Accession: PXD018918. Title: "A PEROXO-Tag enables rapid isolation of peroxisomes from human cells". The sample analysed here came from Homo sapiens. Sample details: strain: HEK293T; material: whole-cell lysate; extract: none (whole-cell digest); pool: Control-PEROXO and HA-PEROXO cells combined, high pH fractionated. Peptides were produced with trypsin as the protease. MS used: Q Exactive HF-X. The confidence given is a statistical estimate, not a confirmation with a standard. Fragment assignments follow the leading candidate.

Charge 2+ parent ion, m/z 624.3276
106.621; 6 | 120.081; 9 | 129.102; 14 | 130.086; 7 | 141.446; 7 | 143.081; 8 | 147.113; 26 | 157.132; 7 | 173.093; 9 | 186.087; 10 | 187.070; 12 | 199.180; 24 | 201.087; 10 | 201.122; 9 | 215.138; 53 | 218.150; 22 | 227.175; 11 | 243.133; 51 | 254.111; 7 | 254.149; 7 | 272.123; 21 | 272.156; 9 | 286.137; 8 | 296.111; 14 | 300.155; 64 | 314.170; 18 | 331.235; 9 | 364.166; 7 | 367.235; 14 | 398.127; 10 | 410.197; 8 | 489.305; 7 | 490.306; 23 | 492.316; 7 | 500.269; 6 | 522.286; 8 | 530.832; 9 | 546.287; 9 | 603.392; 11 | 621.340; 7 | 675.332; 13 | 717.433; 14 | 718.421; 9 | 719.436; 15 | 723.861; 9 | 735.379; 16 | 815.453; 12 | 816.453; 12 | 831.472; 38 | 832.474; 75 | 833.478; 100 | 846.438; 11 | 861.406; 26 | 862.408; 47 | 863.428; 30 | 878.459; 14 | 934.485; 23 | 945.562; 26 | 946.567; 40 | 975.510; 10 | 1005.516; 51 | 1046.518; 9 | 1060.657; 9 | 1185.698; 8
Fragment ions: 147.113 -> y1; 296.111 -> y2; 522.286 -> y4; 621.340 -> y5; 735.379 -> y6; 934.485 -> y8; 1005.516 -> y9; 243.133 -> b2; 314.170 -> b3; 129.102 -> y1-H2O; 130.086 -> y1-NH3; 846.438 -> y7-NH3; 215.138 -> a2; 254.111 -> internal EAA-H2O; 272.123 -> internal EAA
Leading candidate: LEAAQNVLLC[Methylthio]K (confidence 99%)
PTMs: methylthio (MMTS) blocking on C10
Precursor mass error: -0.6 ppm
Share of listed intensity explained: 27%
Source protein: Mediator of RNA polymerase II transcription subunit 17 (MED17, Q9NVC6)
Protein's organism: Homo sapiens
Order not shown by the fragments: L1-E2, A4-Q5